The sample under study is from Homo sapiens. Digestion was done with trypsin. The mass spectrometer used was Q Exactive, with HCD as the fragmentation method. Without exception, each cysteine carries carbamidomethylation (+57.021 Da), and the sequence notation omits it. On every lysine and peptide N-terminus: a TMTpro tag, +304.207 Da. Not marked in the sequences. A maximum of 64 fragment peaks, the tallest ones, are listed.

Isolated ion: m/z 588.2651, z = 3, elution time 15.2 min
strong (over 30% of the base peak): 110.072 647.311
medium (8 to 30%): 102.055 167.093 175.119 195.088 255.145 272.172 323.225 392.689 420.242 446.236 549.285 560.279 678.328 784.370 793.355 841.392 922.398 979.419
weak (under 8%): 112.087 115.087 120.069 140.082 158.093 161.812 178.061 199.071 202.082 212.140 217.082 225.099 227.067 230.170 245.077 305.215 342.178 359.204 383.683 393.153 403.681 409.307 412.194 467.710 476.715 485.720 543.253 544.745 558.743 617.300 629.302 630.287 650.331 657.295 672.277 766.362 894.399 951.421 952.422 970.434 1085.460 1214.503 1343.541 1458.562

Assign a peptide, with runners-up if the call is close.
N[Deamidated]EEDEGHSNSSPR
P(correct): 0.99

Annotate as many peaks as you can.
H immonium	110.072
y6	647.311
y2-NH3	255.145
b4	793.355
b1	420.242
y5	560.279
b6	979.419
E immonium	102.055
y8	841.392
y7	784.370
y2	272.172
b2	549.285
y7²⁺	392.689
y1	175.119
b5	922.398
int(GH-CO)	167.093
int(GH)	195.088
b3	678.328
y4	446.236
int(ED)	245.077
y9	970.434
y3	359.204
y11	1214.503
y10	1085.460
y6-H2O	629.302
y3-NH3	342.178
y1-NH3	158.093
y9-H2O	952.422
y6-NH3	630.287
int(HS)	225.099
intact tag	305.215
int(SN)	202.082
y8-H2O²⁺	412.194
b7²⁺	558.743
y9-H2O²⁺	476.715
a3	650.331
y7-H2O²⁺	383.683
int(ED-CO)	217.082
y12	1343.541
a5	894.399
R-NH3 immonium	112.087
a6	951.421
y9²⁺	485.720
int(ED-H2O)	227.067
y5-NH3	543.253
y12²⁺	672.277
y7-H2O	766.362

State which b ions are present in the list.
b1, b2, b3, b4, b5, b6 and b7.